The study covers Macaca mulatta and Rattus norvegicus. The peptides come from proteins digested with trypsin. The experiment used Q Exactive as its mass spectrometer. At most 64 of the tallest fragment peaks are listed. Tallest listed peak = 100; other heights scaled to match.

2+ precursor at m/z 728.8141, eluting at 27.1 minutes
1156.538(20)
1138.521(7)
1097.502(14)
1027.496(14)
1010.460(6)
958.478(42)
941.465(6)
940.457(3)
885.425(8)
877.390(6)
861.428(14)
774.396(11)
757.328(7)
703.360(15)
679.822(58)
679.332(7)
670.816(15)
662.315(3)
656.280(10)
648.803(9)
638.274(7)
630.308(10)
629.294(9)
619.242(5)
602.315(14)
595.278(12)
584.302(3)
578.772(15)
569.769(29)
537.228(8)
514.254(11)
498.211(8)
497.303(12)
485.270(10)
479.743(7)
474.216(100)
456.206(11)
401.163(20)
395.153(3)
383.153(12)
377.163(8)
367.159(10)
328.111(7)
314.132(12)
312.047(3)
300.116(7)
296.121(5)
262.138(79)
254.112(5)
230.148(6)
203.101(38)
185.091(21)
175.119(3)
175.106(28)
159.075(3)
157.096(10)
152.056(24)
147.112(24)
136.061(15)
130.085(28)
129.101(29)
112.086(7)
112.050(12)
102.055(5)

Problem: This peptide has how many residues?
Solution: The peptide is 13 residues long.

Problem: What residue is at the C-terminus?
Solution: The residue is lysine (K).

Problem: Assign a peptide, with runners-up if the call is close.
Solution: TTES[Phospho]PSATKPDDK
Certainty: 99%
Next best: n/a

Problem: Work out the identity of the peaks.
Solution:
- 147.112: y1
- 262.138: y2
- 377.163: y3
- 474.216: y4
- 602.315: y5
- 703.360: y6
- 774.396: y7
- 861.428: y8
- 958.478: y9
- 479.743: y9^2
- 203.101: b2
- 129.101: y1-H2O
- 130.085: y1-NH3
- 456.206: y4-H2O
- 584.302: y5-H2O
- 1027.496: y10-H3PO4
- 514.254: y10-H3PO4^2
- 1156.538: y11-H3PO4
- 578.772: y11-H3PO4^2
- 629.294: y12-H3PO4^2
- 185.091: b2-H2O
- 314.132: b3-H2O
- 401.163: b4-H3PO4
- 498.211: b5-H3PO4
- 656.280: b7-H3PO4
- 757.328: b8-H3PO4
- 885.425: b9-H3PO4
- 1097.502: b11-H3PO4
- 175.106: a2
- 679.822: precursor-H3PO4^2
- 159.075: int SA
- 230.148: int TK
- 328.111: int PDD
- 485.270: int PSATK
- 102.055: Imm-E

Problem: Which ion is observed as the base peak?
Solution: Ion y4 is the peak at m/z 474.216: the last 4 residues (PDDK), charge 1+.

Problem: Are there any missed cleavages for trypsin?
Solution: Missed sites: 0.